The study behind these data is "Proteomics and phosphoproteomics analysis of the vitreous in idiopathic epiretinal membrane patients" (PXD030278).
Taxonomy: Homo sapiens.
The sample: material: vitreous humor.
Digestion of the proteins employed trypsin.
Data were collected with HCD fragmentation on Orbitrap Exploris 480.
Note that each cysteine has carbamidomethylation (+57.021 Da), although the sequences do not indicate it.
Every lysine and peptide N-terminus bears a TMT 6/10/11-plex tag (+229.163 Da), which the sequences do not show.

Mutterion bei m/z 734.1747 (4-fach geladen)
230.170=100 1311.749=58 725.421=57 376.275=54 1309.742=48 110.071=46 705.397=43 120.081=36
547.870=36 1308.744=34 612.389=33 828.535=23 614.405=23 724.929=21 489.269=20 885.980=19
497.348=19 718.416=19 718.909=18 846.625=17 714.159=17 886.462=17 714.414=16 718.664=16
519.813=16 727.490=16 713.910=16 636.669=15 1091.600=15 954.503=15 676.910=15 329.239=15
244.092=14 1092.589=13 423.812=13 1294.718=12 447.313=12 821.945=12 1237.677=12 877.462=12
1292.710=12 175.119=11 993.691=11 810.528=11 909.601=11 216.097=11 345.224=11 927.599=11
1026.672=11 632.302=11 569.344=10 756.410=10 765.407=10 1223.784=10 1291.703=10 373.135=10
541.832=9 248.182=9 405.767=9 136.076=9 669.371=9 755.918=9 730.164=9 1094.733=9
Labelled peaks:
376.275,y1 +K
541.832,y5^2
821.945,y9^2
885.980,y10^2 +Q
954.503,y11^2 +H
636.669,y11^3
329.239,b1 +V
614.405,b4 +VSV
727.490,b5 +L
828.535,b6 +T
927.599,b7 +V
1026.672,b8 +V
755.918,y8-17^2
877.462,y10-17^2
1294.718,y18-17^2
810.528,b6-18
909.601,b7-18
110.071,immonium H
136.076,immonium Y
230.170,cleaved tag
Best candidate: VVSVLTVVHQDW(diox)LNGKEYK
Estimated probability: 0.85
Lower-ranked matches: something unlisted (confidence 0.15)
PTMs: dioxidation on W12; Chemical formula: C126[13C]12H220N29[15N]3O37; Monoisotopic mass: 2932.6631 Da; Precursor mass error: +2.3 ppm; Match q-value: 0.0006; Taxon: Homo sapiens